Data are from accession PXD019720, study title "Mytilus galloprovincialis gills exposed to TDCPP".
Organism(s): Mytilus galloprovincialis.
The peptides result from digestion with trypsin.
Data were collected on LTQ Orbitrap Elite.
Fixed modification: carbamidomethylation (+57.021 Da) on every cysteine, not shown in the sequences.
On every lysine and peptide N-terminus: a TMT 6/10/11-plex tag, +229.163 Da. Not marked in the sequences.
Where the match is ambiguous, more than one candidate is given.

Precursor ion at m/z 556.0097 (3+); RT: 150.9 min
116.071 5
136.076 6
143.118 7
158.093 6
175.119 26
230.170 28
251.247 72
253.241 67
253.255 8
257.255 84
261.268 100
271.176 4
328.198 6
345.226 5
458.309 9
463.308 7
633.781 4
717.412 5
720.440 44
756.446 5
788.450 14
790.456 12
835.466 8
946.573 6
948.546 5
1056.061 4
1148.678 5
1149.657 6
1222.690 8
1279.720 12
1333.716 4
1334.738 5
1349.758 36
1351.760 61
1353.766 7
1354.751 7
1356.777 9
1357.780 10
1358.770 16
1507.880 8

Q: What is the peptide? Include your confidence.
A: MKLDYVLGLR
Chance of being right: 0.99

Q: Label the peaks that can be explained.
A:
136.076: imm. Y
158.093: y1-17
175.119: y1
230.170: cleaved tag
271.176: y2-17
328.198: y3-17
345.226: y3
458.309: y4
720.440: y6
835.466: y7
946.573: b4
948.546: y8

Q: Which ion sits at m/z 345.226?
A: Identity of m/z 345.226: y3 - the last 3 residues (GLR), charge 1+.

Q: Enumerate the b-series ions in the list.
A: b4.

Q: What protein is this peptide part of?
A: Small ribosomal subunit protein uS4 (MGAL_10B044863, A0A8B6H5I1), residues 91 to 100.